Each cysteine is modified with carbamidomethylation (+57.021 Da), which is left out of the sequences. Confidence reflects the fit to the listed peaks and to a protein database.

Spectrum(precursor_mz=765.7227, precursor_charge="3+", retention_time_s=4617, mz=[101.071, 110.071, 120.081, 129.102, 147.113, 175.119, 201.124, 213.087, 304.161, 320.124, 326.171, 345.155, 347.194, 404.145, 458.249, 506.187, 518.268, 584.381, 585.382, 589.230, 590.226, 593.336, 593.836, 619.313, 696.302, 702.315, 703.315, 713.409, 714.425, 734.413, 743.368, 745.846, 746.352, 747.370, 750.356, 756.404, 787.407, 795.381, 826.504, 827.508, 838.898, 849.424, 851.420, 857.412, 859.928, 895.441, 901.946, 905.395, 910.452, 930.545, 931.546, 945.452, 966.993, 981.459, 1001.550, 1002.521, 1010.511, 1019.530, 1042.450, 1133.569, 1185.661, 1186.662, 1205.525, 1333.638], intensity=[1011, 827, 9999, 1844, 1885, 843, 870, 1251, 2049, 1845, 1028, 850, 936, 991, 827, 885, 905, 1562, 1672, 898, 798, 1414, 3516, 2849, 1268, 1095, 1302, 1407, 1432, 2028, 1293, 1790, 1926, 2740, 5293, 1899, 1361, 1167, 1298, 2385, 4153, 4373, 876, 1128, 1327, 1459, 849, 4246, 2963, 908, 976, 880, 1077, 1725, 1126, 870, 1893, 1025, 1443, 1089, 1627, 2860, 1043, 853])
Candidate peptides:
1. GAFSLTNLDDKNGLVMTQNTR: 0.90
Formula: C96H159N29O34S
Monoisotopic mass: 2294.1325 Da
Precursor error: +6.0 ppm
Intensity explained: 32%
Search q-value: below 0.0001
Neutral mass: 2294.146 Da
Residues the ladder does not order: G1-S4, N7-K11, Q18-T20
Peaks accounted for:
175.119 → y1 +R
518.268 → y4 +QNT
619.313 → y5 +T
750.356 → y6 +M
849.424 → y7 +V
1019.530 → y9 +GL
1133.569 → y10 +N
859.928 → y15^2+
910.452 → y16^2+ +T
966.993 → y17^2+ +L
1333.638 → b13
851.420 → y15-NH3^2+
901.946 → y16-NH3^2+
345.155 → b4-H2O
101.071 → a2
120.081 → imm F

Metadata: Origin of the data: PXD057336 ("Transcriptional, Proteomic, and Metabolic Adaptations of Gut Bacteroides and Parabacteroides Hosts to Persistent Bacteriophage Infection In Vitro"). Enzyme used for proteolysis: trypsin. The measurements used Orbitrap Exploris 480 as the mass spectrometer and HCD for fragmentation.